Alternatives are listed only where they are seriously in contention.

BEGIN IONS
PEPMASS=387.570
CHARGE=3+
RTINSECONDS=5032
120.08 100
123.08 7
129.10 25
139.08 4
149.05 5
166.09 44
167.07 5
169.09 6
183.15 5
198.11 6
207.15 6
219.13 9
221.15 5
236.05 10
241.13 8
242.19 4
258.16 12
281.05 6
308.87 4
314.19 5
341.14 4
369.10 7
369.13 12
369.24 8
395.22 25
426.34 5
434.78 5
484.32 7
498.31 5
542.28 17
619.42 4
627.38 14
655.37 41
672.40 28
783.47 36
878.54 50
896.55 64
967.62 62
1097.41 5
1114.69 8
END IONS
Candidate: TRHFLKLVF
ID confidence: high, 99%
Mods: none | Elemental formula: C57H89N15O11 | Share of listed intensity explained: 63% | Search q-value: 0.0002 | Observed mass: 1159.688 Da | Order taken from the database: T1-R2
Explained peaks: 120.08 = imm(F), 166.09 = y1, 198.11 = b3^2, 241.13 = b2-NH3, 242.19 = LK internal, 258.16 = b2, 395.22 = b3, 498.31 = b8^2, 542.28 = b4, 619.42 = y5, 627.38 = a5, 655.37 = b5, 783.47 = b6, 878.54 = b7-H2O, 896.55 = b7

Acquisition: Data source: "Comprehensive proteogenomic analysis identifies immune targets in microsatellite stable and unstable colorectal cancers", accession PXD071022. The sample was obtained from Homo sapiens. Sample details: material: primary tumor tissue (colon); clinical group: colorectal adenocarcinoma; extract: HLA class I peptides (W6/32 immunoprecipitation). Data were acquired on peptides that had not been treated with a protease. Spectra from Orbitrap Ascend.